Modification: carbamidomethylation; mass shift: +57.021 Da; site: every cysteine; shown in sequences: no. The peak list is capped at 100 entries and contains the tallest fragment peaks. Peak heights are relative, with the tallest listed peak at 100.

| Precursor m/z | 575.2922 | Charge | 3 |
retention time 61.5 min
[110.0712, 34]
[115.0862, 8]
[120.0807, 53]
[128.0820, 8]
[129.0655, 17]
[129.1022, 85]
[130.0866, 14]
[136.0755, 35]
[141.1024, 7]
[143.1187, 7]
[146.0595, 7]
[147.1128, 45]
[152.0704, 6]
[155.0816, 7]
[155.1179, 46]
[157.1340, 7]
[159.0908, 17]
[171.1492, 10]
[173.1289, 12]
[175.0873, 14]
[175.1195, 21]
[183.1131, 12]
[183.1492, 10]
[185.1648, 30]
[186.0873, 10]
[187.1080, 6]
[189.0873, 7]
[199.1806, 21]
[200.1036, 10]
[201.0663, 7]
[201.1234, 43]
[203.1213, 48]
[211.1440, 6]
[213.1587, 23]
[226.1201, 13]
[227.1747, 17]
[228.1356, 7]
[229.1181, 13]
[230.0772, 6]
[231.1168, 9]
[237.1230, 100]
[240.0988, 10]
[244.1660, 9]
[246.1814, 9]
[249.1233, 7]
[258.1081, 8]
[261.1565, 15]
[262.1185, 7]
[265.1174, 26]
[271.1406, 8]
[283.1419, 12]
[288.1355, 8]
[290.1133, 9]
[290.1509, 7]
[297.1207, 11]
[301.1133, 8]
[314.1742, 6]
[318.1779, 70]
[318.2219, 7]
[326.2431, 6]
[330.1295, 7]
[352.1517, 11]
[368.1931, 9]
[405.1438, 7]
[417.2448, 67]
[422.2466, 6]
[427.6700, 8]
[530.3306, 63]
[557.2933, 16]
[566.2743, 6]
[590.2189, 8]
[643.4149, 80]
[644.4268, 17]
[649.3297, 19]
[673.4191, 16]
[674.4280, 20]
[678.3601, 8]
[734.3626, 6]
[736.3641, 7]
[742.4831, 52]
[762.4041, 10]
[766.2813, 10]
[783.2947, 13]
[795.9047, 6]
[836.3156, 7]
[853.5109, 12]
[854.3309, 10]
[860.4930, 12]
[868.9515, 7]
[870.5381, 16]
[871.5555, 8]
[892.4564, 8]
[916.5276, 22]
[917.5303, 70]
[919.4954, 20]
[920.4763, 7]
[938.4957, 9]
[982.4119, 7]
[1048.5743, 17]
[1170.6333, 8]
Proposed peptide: TYSW[Oxidation]DNAQVILVGNK
Reliability: 35%
Runners-up: TYSW[Oxidation]DNAQVLLVGNK (35%); other (30%)
Measured neutral mass: 1722.855 Da
Annotated peaks, assuming the first: 237.1230 [a2]; 129.1022 [y1-H2O]; 643.4149 [y6]; 318.1779 [y3]; 417.2448 [y4]; 530.3306 [y5]; 742.4831 [y7]; 147.1128 [y1]; 136.0755 [immonium Y]; 265.1174 [b2]; 159.0908 [immonium W]; 870.5381 [y8]; 261.1565 [y2]; 130.0866 [y1-NH3]; 783.2947 [b6]; 853.5109 [y8-NH3]; 352.1517 [b3]; 854.3309 [b7]; 678.3601 [y12-NH3(2+)]; 301.1133 [int(DNA)]; 271.1406 [int(VGN)]; 405.1438 [int(SW[Oxidation]D)]; 836.3156 [b7-H2O]; 326.2431 [int(VIL)]

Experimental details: Organisms in this study: Homo sapiens and Mus musculus. The sample: strain: C57BL/6; material: cerebellum; genotype: wild type; extract: whole tissue lysate (8 M urea); method: Orbitrap Exploris 480. Enzyme: trypsin. Tandem mass spectra were obtained by HCD.